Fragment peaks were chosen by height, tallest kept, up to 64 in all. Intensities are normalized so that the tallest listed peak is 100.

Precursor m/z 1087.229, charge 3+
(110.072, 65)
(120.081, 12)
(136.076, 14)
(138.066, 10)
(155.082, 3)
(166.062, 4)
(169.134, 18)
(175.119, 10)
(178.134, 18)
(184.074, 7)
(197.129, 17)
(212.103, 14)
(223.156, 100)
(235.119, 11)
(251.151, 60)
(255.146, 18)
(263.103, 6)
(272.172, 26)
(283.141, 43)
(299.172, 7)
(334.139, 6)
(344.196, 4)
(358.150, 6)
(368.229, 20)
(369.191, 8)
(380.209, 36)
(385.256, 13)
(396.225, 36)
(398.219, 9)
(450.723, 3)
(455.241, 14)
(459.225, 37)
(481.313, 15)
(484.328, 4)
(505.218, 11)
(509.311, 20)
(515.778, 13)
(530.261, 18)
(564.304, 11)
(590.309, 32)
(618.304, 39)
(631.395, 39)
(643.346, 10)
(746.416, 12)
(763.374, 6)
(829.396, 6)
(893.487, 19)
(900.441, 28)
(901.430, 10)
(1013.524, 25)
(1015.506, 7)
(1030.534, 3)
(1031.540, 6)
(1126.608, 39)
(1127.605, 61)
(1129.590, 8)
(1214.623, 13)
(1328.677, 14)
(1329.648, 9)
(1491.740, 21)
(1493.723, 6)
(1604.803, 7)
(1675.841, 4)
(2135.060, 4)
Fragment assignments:
| m/z | ion |
|---|---|
| 110.072 | Imm-H |
| 120.081 | Imm-F |
| 136.076 | Imm-Y |
| 155.082 | internal PG |
| 169.134 | internal PV-CO |
| 175.119 | y1 |
| 197.129 | internal PV |
| 212.103 | internal PGG |
| 223.156 | a2 |
| 235.119 | internal PH |
| 251.151 | b2 |
| 255.146 | y2-NH3 |
| 263.103 | internal FD |
| 272.172 | y2 |
| 283.141 | internal PGGA |
| 299.172 | internal GGAI |
| 334.139 | internal FDA |
| 344.196 | internal PVF |
| 368.229 | y3-NH3 |
| 380.209 | b3-H2O |
| 385.256 | y3 |
| 396.225 | internal PGGAI |
| 398.219 | b3 |
| 450.723 | b9(2+) |
| 455.241 | b4 |
| 459.225 | internal PVFD |
| 484.328 | y4 |
| 509.311 | internal PGGAIL |
| 515.778 | y8(2+) |
| 530.261 | internal PVFDA |
| 564.304 | y9(2+) |
| 590.309 | a5 |
| 618.304 | b5 |
| 631.395 | y5 |
| 643.346 | internal PVFDAI |
| 746.416 | y6 |
| 829.396 | b8 |
| 893.487 | y7 |
| 900.441 | b9 |
| 1013.524 | b10 |
| 1030.534 | y8 |
| 1126.608 | b11 |
| 1127.605 | y9 |
| 1214.623 | y10 |
| 1328.677 | y11 |
| 1491.740 | y12 |
| 1604.803 | y13 |
| 1675.841 | y14 |
Hits: {"HIFGYPGGAILPVFDAIYNSPHFDFVLPR": 0.99}
Modified residues: none | Calculated mass: 3258.6655 Da | Matched intensity: 89% | Bond coverage: 22 of 28 | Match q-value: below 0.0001 | Protein match: Acetolactate synthase (NCU07982, V5INN6) | Residues: 104-132 | Neutral mass: 3258.665 Da | Order not fixed by the main ion series: H1-I2, P6-G8, P12-D15

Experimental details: Organism of origin: Neurospora crassa. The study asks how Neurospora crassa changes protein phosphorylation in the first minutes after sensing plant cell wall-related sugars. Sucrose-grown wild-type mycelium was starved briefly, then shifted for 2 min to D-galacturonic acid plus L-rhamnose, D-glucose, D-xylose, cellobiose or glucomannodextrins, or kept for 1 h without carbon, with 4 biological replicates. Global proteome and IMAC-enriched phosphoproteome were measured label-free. Digestion of the proteins employed trypsin. Instrument used: Q Exactive.